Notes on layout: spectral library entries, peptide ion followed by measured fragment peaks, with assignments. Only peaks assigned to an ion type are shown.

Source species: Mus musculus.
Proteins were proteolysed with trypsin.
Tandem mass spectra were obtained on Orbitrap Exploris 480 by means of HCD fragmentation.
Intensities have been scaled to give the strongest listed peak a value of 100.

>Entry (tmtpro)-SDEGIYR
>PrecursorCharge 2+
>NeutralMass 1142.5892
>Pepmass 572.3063
#mz,I,label
136.077,39,imm. Y
158.093,14,y1-17
175.120,73,y1
187.072,2,internal-EG
245.078,4,internal-DE
300.157,4,internal-EGI
302.100,7,internal-DEG
321.158,33,y2-17
338.184,10,y2
392.248,5,b1
451.269,3,y3
491.264,2,y4-17
507.277,28,b2
508.291,50,y4
563.301,3,prec-18(2+)
608.325,2,a3
619.323,5,y5-18
620.306,3,y5-17
636.320,14,b3
637.334,100,y5
665.347,3,a4
675.332,3,b4-18
693.342,52,b4
735.335,4,y6-17
752.362,7,y6
778.432,18,a5
806.427,26,b5
Certainty: 0.99

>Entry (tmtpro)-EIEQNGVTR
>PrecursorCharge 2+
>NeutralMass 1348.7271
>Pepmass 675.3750
#mz,I,label
158.093,15,y1-17
175.120,100,y1
259.142,46,y2-17
276.169,17,y2
300.132,12,internal-QNG
305.216,45,cleaved tag
406.265,12,a1
432.259,34,y4
434.260,59,b1
529.277,29,y5-17
546.304,30,y5
547.344,45,b2
666.371,16,prec-18(2+)
803.409,20,y7
804.450,22,b4
916.491,82,y8
975.513,55,b6
1074.585,18,b7
Certainty: 0.99